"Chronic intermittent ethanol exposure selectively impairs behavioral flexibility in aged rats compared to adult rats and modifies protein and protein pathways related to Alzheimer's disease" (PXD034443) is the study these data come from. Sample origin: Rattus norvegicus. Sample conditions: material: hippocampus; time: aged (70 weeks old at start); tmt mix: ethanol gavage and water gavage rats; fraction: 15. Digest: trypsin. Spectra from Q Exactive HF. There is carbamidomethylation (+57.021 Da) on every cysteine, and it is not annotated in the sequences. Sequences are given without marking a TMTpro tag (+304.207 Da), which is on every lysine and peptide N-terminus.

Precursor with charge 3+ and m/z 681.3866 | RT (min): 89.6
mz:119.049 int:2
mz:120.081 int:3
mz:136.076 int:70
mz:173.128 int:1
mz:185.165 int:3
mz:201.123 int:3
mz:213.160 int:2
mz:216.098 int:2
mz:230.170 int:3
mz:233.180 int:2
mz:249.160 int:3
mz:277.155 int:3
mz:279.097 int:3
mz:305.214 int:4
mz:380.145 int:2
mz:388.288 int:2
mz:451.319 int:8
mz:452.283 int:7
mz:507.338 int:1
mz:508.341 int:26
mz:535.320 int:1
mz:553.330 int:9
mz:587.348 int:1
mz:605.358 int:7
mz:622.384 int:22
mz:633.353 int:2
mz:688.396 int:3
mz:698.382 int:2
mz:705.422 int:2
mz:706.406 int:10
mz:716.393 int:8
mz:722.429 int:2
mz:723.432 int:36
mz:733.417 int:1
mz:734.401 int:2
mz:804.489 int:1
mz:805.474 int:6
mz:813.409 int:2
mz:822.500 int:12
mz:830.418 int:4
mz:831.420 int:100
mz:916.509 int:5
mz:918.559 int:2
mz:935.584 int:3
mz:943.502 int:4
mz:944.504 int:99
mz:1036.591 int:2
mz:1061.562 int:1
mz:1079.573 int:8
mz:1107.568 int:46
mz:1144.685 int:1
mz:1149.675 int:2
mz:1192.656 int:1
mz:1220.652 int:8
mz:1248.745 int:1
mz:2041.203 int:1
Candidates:
  FTYDLYLVTNGK: very strong, 99%
Calculated monoisotopic mass: 2041.1381 Da
Intensity explained: 94%
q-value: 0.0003
Precursor neutral mass: 2041.138 Da
Residues the ladder does not order: none
Labelled peaks: 120.081 -> imm(F); 136.076 -> imm(Y); 173.128 -> internal VT-CO; 185.165 -> internal LV-CO; 201.123 -> internal VT; 213.160 -> internal LV; 216.098 -> internal TN; 249.160 -> internal LY-CO; 277.155 -> internal LY; 279.097 -> internal YD; 305.214 -> whole tag; 380.145 -> internal TYD; 451.319 -> y1; 452.283 -> b1; 508.341 -> y2; 535.320 -> b2-H2O; 553.330 -> b2; 605.358 -> y3-NH3; 622.384 -> y3; 688.396 -> a3; 698.382 -> b3-H2O; 705.422 -> y4-H2O; 706.406 -> y4-NH3; 716.393 -> b3; 723.432 -> y4; 804.489 -> y5-H2O; 805.474 -> y5-NH3; 813.409 -> b4-H2O; 822.500 -> y5; 831.420 -> b4; 916.509 -> a5; 918.559 -> y6-NH3; 935.584 -> y6; 944.504 -> b5; 1079.573 -> a6; 1107.568 -> b6; 1192.656 -> a7; 1220.652 -> b7